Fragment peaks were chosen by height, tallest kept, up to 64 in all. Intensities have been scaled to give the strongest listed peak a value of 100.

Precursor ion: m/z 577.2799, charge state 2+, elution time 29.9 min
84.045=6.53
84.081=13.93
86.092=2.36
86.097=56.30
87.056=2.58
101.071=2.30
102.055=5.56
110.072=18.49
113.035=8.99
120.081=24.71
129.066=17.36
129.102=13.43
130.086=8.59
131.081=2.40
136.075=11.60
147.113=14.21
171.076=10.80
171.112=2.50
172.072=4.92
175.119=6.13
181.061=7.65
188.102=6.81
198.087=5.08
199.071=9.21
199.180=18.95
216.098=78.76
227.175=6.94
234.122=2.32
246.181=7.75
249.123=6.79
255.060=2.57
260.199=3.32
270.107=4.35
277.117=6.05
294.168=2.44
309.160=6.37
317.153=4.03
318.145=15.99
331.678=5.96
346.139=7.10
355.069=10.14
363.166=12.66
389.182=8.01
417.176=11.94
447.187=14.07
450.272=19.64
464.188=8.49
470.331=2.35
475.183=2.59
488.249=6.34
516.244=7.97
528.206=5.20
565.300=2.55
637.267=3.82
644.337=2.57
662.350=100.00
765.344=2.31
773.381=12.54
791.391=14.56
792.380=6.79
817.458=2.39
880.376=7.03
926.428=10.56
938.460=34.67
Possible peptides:
  TNFEPDGFVK 99%
PTMs: none
Formula: C53H76N12O17
Mass error: +0.1 ppm
Intensity explained: 60%
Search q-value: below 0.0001
Protein: Dihydrolipoyl dehydrogenase (NEZAVI_LOCUS5887, A0A9P0H571)
Protein positions: 434-443
Observed mass: 1152.545 Da
Assigned peaks:
84.045=6.53 <Imm-E-H2O>
84.081=13.93 <Imm-K-NH3>
86.092=2.36 <?>
86.097=56.30 <?>
87.056=2.58 <Imm-N>
101.071=2.30 <?>
102.055=5.56 <Imm-E>
110.072=18.49 <?>
113.035=8.99 <?>
120.081=24.71 <Imm-F>
129.066=17.36 <?>
129.102=13.43 <y1-H2O>
130.086=8.59 <y1-NH3>
131.081=2.40 <?>
136.075=11.60 <?>
147.113=14.21 <y1>
171.076=10.80 <?>
171.112=2.50 <?>
172.072=4.92 <?>
175.119=6.13 <?>
181.061=7.65 <?>
188.102=6.81 <a2>
198.087=5.08 <b2-H2O>
199.071=9.21 <b2-NH3>
199.180=18.95 <?>
216.098=78.76 <b2>
227.175=6.94 <?>
234.122=2.32 <?>
246.181=7.75 <y2>
249.123=6.79 <internal-FE-CO>
255.060=2.57 <?>
260.199=3.32 <?>
270.107=4.35 <internal-PDG>
277.117=6.05 <internal-FE>
294.168=2.44 <?>
309.160=6.37 <?>
317.153=4.03 <?>
318.145=15.99 <?>
331.678=5.96 <y6²⁺>
346.139=7.10 <b3-NH3>
355.069=10.14 <?>
363.166=12.66 <b3>
389.182=8.01 <?>
417.176=11.94 <internal-PDGF>
447.187=14.07 <?>
450.272=19.64 <y4>
464.188=8.49 <?>
470.331=2.35 <?>
475.183=2.59 <b4-NH3>
488.249=6.34 <?>
516.244=7.97 <internal-PDGFV>
528.206=5.20 <?>
565.300=2.55 <y5>
637.267=3.82 <?>
644.337=2.57 <y6-H2O>
662.350=100.00 <y6>
765.344=2.31 <?>
773.381=12.54 <y7-H2O>
791.391=14.56 <y7>
792.380=6.79 <?>
817.458=2.39 <?>
880.376=7.03 <?>
926.428=10.56 <?>
938.460=34.67 <y8>

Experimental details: Sample source (organism): Nezara viridula. The sample: material: salivary glands; sex and stage: mature female; extract: soluble protein extract, trypsin digest. Enzyme: trypsin. Run on Q Exactive Plus.